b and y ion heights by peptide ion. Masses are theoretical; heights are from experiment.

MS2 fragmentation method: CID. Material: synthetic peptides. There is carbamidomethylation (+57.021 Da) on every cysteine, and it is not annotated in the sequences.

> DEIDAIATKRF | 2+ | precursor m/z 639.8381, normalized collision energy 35
245.0768 ... 237 = b2
311.6872 ... 18 = y5++
322.1874 ... 96 = y2
358.1609 ... 86 = b3
368.2292 ... 35 = y6++
403.7478 ... 161 = y7++
450.2823 ... 101 = y3
461.2613 ... 199 = y8++
473.1878 ... 142 = b4
479.2480 ... 2 = b9++
517.8033 ... 498 = y9++
544.2249 ... 260 = b5
551.3300 ... 328 = y4
557.2986 ... 427 = b10++
582.3246 ... 338 = y10++
622.3671 ... 1000 = y5
657.3090 ... 57 = b6
728.3461 ... 54 = b7
735.4512 ... 421 = y6
806.4883 ... 534 = y7
829.3938 ... 21 = b8
921.5153 ... 487 = y8
957.4888 ... 6 = b9
1034.5994 ... 93 = y9
1113.5898 ... 4 = b10

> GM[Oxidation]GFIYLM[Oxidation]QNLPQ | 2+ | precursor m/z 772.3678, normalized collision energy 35
244.1292 ... 324 = y2
262.0856 ... 3 = b3
357.2133 ... 39 = y3
409.1540 ... 20 = b4
471.2562 ... 12 = y4
522.2381 ... 120 = b5
599.3148 ... 74 = y5
685.3014 ... 120 = b6
746.3502 ... 136 = y6
798.3855 ... 97 = b7
859.4342 ... 109 = y7
945.4209 ... 97 = b8
1022.4976 ... 213 = y8
1073.4795 ... 27 = b9
1135.5817 ... 45 = y9
1187.5223 ... 69 = b10
1282.6500 ... 26 = y10
1300.6064 ... 1000 = b11
1339.6715 ... 1 = y11
1397.6592 ... 6 = b12

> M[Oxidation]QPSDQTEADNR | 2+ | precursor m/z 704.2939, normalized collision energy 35
276.1013 ... 149 = b2
289.1619 ... 117 = y2
404.1888 ... 12 = y3
475.2259 ... 28 = y4
566.7469 ... 191 = y10++
575.2130 ... 17 = b5
630.7762 ... 50 = y11++
804.3193 ... 45 = b7
833.3748 ... 42 = y7
933.3618 ... 31 = b8
948.4017 ... 28 = y8
1004.3989 ... 20 = b9
1119.4259 ... 57 = b10
1132.4866 ... 1000 = y10